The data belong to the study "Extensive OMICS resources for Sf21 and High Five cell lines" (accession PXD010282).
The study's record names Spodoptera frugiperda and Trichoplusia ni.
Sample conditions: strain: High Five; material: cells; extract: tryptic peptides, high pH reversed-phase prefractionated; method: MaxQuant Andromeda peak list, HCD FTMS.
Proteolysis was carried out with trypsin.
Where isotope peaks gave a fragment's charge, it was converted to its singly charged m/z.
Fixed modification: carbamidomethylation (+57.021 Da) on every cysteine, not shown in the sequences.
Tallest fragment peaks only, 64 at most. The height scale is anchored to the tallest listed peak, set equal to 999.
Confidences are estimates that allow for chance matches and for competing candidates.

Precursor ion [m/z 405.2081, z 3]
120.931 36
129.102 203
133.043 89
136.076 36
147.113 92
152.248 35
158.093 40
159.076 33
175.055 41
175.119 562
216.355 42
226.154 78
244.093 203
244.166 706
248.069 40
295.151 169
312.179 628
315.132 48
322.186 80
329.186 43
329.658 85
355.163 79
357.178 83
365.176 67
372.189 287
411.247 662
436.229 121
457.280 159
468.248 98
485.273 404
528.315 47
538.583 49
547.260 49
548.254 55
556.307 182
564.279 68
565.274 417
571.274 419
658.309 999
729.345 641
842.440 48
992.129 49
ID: KGGELASCVHR
Est. probability: 99%
Elemental formula: C49H84N18O16S
Calculated mass: 1212.6033 Da
Precursor mass error: -0.7 ppm
Explained intensity: 73%
Cleavages seen: 7 of 10
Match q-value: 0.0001
Stretches of unproven order: K1-E4
Peak identities: Imm-C(cam) (133.043); y1-NH3 (158.093); int AS (159.076); y1 (175.119); int GGE (244.093); int SC (248.069); y2-NH3 (295.151); y2 (312.179); y5²⁺ (329.658); b4-NH3 (355.163); int GGEL (357.178); y6²⁺ (365.176); b4 (372.189); y3 (411.247); a5 (457.280); b5-NH3 (468.248); b5 (485.273); a6 (528.315); b6 (556.307); y4 (571.274); y5 (658.309); y6 (729.345); y7 (842.440)